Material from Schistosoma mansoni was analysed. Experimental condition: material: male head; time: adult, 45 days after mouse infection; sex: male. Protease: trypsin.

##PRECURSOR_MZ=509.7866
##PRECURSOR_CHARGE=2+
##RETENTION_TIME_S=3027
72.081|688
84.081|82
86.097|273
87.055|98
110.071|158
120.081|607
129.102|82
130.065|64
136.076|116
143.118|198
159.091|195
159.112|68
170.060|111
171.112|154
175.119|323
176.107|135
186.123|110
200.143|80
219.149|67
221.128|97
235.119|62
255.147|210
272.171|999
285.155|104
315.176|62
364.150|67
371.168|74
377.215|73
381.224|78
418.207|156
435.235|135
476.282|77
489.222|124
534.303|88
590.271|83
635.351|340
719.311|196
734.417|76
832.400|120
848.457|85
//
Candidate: VANVTVPYR (0.99)
PTMs: none
Formula: C46H75N13O13
Calculated monoisotopic mass: 1017.5607 Da
Bond coverage: 6 of 8
Peak annotations: 72.08 [immonium V]; 87.06 [immonium N]; 136.08 [immonium Y]; 143.12 [a2]; 171.11 [b2]; 175.12 [y1]; 285.16 [b3]; 418.21 [y3-NH3]; 435.24 [y3]; 534.30 [y4]; 635.35 [y5]; 734.42 [y6]; 848.46 [y7]